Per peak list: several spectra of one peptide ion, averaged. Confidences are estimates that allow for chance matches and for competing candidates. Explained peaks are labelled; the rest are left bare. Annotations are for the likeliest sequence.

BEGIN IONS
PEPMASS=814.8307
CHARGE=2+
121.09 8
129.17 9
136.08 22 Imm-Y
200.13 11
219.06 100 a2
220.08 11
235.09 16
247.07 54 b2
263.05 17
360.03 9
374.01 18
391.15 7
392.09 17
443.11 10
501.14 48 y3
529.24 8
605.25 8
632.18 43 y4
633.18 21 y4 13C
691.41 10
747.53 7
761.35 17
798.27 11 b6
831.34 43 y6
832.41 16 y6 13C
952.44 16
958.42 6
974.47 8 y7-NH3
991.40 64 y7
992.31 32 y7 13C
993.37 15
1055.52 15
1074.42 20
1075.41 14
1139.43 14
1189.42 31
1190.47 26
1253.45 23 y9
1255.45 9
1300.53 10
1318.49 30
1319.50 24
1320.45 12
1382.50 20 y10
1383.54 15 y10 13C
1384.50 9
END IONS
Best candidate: VFEDM[Oxidation]C[Carbamidomethyl]AQMYYR
Estimated confidence: secure
Modified residues: oxidation on M5 and carbamidomethylation on C6; Explained intensity: 55%; Bond coverage: 6 of 11

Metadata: This sample is of Zea mays origin. Note that fragmentation was by HCD. Fragment tolerance: 0.5 m/z.